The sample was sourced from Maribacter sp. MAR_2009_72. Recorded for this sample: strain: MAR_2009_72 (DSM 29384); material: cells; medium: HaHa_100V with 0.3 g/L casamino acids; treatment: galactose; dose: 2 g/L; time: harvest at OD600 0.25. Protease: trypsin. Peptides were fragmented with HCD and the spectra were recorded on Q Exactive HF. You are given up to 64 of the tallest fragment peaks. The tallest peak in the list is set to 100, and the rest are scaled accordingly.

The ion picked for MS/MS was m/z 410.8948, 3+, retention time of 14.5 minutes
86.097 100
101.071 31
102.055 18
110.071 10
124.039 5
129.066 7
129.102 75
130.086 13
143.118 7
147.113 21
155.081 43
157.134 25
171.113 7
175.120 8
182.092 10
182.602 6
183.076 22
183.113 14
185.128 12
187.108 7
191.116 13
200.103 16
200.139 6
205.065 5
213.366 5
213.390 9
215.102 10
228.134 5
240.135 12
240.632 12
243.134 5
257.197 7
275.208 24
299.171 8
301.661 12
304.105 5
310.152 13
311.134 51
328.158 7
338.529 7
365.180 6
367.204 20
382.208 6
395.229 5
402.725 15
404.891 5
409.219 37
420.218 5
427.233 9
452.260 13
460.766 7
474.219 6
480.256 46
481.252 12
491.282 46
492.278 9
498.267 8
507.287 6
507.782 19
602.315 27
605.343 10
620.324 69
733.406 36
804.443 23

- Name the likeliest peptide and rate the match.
  QAQVAIESEKK
Reliability: 0.99

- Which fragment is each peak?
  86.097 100 imm L/I
101.071 31 a1+
102.055 18 imm E
110.071 10 unknown
124.039 5 unknown
129.066 7 unknown
129.102 75 y1-H2O+
130.086 13 y1-NH3+
143.118 7 int. VA-CO
147.113 21 y1+
155.081 43 unknown
157.134 25 int. AI-CO
171.113 7 int. VA
175.120 8 unknown
182.092 10 b2-H2O+
182.602 6 unknown
183.076 22 b2-NH3+
183.113 14 unknown
185.128 12 int. AI
187.108 7 unknown
191.116 13 unknown
200.103 16 b2+
200.139 6 int. QV-CO
205.065 5 unknown
213.366 5 unknown
213.390 9 unknown
215.102 10 unknown
228.134 5 int. QV
240.135 12 unknown
240.632 12 unknown
243.134 5 int. IE
257.197 7 y2-H2O+
275.208 24 y2+
299.171 8 int. AQV
301.661 12 y5-H2O++
304.105 5 unknown
310.152 13 b3-H2O+
311.134 51 b3-NH3+
328.158 7 b3+
338.529 7 unknown
365.180 6 unknown
367.204 20 y6++
382.208 6 unknown
395.229 5 unknown
402.725 15 y7++
404.891 5 parent-H2O+++
409.219 37 b4-H2O+
420.218 5 unknown
427.233 9 b4+
452.260 13 y8++
460.766 7 unknown
474.219 6 int. ESEK
480.256 46 b5-H2O+
481.252 12 unknown
491.282 46 y4+
492.278 9 unknown
498.267 8 b5+
507.287 6 y9-H2O++
507.782 19 y9-NH3++
602.315 27 y5-H2O+
605.343 10 unknown
620.324 69 y5+
733.406 36 y6+
804.443 23 y7+

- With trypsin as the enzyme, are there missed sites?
  The sequence shows 1: after K10.

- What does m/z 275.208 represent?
  The peak at m/z 275.208 is y2+: the last 2 residues (KK), charge 1+.